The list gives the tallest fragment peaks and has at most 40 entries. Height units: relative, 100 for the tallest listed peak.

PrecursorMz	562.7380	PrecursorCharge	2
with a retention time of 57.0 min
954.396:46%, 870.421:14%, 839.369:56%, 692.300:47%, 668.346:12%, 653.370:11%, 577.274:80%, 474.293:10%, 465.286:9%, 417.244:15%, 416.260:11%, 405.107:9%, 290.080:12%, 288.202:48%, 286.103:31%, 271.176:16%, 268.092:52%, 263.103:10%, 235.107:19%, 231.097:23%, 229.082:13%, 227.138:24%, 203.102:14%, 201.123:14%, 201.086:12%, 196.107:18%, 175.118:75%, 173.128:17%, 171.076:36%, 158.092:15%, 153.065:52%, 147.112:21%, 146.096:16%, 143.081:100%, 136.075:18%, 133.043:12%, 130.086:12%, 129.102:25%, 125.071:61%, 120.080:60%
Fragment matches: 120.080: immonium F, 133.043: immonium C(cam), 143.081: a2, 153.065: b2-H2O, 158.092: y1-NH3, 171.076: b2, 175.118: y1, 235.107: DF-CO internal, 263.103: DF internal, 268.092: b3-H2O, 271.176: y2-NH3, 286.103: b3, 288.202: y2, 290.080: C[Carbamidomethyl]E internal, 405.107: DC[Carbamidomethyl]E internal, 417.244: y3, 577.274: y4, 692.300: y5, 839.369: y6, 954.396: y7
Ranking:
  [Delta:H(2)C(2)]-GSDFDC[Carbamidomethyl]ELR: 0.90
Modifications: an acetaldehyde adduct on the N-terminus and carbamidomethylation on C6 | Calculated monoisotopic mass: 1123.4604 Da | Share of listed intensity explained: 69% | Backbone bonds with an ion: 7 of 8 | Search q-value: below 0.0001 | Species: Homo sapiens | Precursor neutral mass: 1123.461 Da | Order not fixed by the main ion series: G1-S2

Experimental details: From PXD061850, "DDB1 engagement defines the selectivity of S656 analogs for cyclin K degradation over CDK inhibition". Sample organism: Homo sapiens. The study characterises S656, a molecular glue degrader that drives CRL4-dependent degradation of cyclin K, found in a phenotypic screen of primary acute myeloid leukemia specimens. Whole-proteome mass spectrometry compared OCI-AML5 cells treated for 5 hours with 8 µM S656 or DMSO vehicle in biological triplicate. The sample: strain: OCI-AML5; material: cells. Digestion of the proteins employed trypsin. Precursors were fragmented using HCD; instrument: Q Exactive HF.